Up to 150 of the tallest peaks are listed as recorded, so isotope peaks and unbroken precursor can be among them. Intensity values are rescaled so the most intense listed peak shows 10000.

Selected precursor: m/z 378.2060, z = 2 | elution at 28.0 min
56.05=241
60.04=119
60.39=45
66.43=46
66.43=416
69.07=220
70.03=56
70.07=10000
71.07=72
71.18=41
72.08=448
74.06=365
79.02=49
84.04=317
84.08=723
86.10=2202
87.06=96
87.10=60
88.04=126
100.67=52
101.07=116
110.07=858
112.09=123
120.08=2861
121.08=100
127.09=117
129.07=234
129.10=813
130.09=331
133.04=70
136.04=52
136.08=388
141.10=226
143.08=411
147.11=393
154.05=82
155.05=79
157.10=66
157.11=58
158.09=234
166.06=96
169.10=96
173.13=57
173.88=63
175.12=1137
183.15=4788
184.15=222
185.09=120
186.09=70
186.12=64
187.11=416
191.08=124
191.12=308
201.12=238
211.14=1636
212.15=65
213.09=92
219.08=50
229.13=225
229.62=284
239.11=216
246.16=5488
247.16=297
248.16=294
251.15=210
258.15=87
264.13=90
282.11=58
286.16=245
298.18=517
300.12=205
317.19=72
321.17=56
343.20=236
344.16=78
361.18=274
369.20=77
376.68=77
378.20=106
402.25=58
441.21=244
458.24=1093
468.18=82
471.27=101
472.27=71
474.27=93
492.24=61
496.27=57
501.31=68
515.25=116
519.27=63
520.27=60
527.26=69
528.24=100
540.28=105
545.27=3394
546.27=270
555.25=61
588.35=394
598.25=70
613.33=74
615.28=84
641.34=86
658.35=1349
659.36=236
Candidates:
  PLSPDAR - 99%
Calculated mass: 754.3974 Da; Precursor mass error: +0.1 ppm; Explained intensity: 71%; Bonds covered: 6 of 6; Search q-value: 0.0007; From protein: LIM domain and actin-binding protein 1 (Lima1, Q9ERG0); Location: 358-364; Organism: Mus musculus; Residues whose order the peaks leave open: none
Explained peaks: 60.04 Imm-S, 70.07 Imm-P, 71.07 Imm-P iso1, 86.10 Imm-L/I, 87.10 Imm-L/I iso1, 88.04 Imm-D, 112.09 Imm-R-NH3, 157.10 internal SP-CO, 157.11 y1-H2O+, 158.09 y1-NH3+, 173.13 internal LS-CO, 175.12 y1+, 183.15 a2+, 184.15 a2+ iso1, 185.09 internal SP, 201.12 internal LS, 211.14 b2+, 212.15 b2+ iso1, 213.09 internal PD, 229.13 y2-NH3+, 229.62 y4++, 246.16 y2+, 247.16 y2+ iso1, 264.13 y5-H2O++, 282.11 internal SPD-H2O, 298.18 b3+, 300.12 internal SPD, 321.17 y6-NH3++, 344.16 y3-NH3+, 361.18 y3+, 369.20 prec-H2O++, 441.21 y4-NH3+, 458.24 y4+, 492.24 b5-H2O+, 527.26 y5-H2O+, 528.24 y5-NH3+, 545.27 y5+, 546.27 y5+ iso1, 658.35 y6+, 659.36 y6+ iso1

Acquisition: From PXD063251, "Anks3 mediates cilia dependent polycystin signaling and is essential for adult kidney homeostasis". Biological source: Mus musculus. Anti-Anks3 immunoprecipitation with Protein G magnetic beads; SDS-PAGE, 75 kDa band excised, in-gel reduction, alkylation and trypsin digestion; nanoACQUITY C18 nanoLC, Orbitrap HCD MS/MS, label-free quantitation, triplicate injections. Sample details: strain: Pkd1 flox/flox; Pax8rtTA; TetOCre; material: primary kidney cell culture; extract: anti-Anks3 immunoprecipitate, 75 kDa gel band. The protein sample was treated with trypsin for digestion. Acquisition instrument: Q Exactive Plus.